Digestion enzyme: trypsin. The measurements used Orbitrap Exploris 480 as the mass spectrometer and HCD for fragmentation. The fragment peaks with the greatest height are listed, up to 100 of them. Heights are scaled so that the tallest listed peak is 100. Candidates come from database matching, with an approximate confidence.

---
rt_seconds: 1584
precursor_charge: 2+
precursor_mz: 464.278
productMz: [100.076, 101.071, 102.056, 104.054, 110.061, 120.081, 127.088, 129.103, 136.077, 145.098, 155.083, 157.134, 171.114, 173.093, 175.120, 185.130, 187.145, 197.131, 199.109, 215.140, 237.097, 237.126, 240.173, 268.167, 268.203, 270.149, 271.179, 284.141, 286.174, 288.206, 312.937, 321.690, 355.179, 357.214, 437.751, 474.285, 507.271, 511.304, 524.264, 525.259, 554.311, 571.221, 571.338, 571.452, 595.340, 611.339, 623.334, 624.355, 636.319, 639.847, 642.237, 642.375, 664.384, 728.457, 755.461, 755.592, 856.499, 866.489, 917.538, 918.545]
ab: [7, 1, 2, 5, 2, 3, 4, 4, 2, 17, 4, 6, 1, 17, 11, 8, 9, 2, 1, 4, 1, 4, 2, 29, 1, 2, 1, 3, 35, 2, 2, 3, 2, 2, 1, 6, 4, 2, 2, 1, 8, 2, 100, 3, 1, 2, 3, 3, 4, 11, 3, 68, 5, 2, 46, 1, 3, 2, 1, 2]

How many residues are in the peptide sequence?
Number of residues: 8.

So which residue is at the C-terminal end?
R (arginine).

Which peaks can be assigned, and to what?
145.098: a2
155.083: b2-H2O
157.134: internal-IA-CO
173.093: b2
175.120: y1
185.130: internal-IA
187.145: internal-TI-CO
197.131: internal-TI-H2O
215.140: internal-TI
268.167: b3-H2O
271.179: y2-NH3
284.141: internal-PW
286.174: b3
288.206: y2
321.690: y5++
355.179: internal-APW
357.214: b4
474.285: y3
554.311: y4-NH3
571.338: y4
642.375: y5
755.461: y6

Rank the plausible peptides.
ATIAPWIR (prob. 0.99)

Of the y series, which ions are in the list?
y1, y2, y3, y4, y5 and y6.

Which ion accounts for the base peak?
The signal at m/z 571.338 corresponds to y4, namely the last 4 residues (PWIR), charge 1+.

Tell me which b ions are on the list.
b2, b3 and b4.